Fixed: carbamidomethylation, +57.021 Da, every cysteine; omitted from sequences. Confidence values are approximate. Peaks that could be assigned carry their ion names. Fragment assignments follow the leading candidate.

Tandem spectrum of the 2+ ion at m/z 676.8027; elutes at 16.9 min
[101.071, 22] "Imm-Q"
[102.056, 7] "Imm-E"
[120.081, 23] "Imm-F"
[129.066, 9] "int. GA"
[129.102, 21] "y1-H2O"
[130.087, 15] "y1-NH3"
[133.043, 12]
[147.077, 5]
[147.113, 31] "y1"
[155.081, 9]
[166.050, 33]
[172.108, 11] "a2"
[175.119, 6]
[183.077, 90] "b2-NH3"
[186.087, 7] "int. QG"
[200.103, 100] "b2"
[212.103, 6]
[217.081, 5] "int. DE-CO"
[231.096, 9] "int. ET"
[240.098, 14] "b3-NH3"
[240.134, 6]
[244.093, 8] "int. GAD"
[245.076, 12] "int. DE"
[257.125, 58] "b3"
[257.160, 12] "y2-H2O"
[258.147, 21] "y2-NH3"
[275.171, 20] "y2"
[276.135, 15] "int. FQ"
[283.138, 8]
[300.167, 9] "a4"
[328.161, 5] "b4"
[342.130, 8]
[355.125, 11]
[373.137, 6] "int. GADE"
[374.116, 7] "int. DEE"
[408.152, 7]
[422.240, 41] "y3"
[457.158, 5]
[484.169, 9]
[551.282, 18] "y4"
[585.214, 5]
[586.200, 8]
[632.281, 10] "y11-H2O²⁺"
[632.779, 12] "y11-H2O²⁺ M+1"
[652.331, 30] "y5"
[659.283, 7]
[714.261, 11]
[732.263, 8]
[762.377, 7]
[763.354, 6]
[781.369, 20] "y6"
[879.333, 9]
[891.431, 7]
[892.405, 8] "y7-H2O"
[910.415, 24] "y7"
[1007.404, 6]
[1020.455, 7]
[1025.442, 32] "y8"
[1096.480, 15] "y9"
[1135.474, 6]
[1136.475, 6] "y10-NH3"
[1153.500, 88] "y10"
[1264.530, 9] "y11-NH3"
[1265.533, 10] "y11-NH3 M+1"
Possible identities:
  AQGADEETEFQK [99%]
Modifications: none
Elemental formula: C56H85N15O24
Error: +1.2 ppm
Intensity explained: 80%
Bonds covered: 10 of 11
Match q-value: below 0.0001

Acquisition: Proteins were proteolysed with trypsin. Fragmentation technique: HCD.